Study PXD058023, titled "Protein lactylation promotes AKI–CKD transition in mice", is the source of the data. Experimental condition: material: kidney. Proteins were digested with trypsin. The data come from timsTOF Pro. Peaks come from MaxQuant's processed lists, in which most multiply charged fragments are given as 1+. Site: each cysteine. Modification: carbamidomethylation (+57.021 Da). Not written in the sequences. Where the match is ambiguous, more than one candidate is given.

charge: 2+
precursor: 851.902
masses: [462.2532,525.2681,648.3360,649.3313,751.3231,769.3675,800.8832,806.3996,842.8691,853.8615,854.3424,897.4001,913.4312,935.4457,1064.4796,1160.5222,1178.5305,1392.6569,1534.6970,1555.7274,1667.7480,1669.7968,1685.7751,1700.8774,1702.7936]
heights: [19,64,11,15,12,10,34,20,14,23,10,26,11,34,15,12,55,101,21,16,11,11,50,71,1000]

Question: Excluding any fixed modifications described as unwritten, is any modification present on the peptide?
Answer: The answer is yes: hydroxyisobutyrylation on K3.

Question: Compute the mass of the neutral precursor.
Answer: Using (m/z − 1.00728) × 2, the mass is 1701.789 Da.

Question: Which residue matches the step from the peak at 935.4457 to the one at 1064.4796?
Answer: Gap 129.0339: glutamate (E), residue mass 129.0426.

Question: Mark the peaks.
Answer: 462.2532 [y4]; 648.3360 [y5]; 806.3996 [y7]; 935.4457 [y8]; 1064.4796 [y9]; 1178.5305 [y10]; 1392.6569 [y11]; 1555.7274 [y12]; 525.2681 [b3]; 897.4001 [b6]; 1160.5222 [y10-H2O]; 769.3675 [y12-H2O²⁺]; 751.3231 [b5-NH3]; 1702.7936 [p]

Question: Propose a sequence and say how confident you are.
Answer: FYK(+86.04)NEEGTWSVEK
Conf.: probable

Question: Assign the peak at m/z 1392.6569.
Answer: The ion at m/z 1392.6569 is y11, corresponding to the last 11 residues (KNEEGTWSVEK), charge 1+.

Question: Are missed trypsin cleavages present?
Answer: Missed cleavages: none.

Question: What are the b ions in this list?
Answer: b3 and b6.